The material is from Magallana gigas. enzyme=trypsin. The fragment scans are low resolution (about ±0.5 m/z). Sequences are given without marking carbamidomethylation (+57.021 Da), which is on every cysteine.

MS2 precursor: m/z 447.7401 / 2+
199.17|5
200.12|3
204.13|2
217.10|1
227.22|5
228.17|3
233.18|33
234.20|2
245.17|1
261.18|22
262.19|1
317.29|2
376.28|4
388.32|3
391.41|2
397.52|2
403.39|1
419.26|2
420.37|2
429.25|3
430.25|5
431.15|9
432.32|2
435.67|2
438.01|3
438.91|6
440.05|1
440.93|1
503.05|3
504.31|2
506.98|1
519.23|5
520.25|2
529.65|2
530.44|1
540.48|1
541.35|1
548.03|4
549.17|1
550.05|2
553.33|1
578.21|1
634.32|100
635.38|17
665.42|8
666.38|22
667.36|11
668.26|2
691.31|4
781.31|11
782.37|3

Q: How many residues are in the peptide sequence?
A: The peptide is 8 residues long.

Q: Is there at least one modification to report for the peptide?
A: No modification to report.

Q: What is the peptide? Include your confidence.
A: LFDMALGK
Probability: 99%
Alternative assignments: none found

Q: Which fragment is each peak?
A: [(634.32, "y6"), (233.18, "a2"), (261.18, "b2"), (635.38, "y6 iso1"), (781.31, "y7"), (438.91, "prec-H2O^2"), (519.23, "y5"), (376.28, "b3"), (691.31, "b6"), (388.32, "y4"), (782.37, "y7 iso1"), (204.13, "y2"), (520.25, "y5 iso1")]

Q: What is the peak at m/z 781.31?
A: Ion y7 is the peak at m/z 781.31: the last 7 residues (FDMALGK), charge 1+.

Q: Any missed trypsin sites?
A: Zero.

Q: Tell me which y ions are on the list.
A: y2, y4, y5, y6 and y7.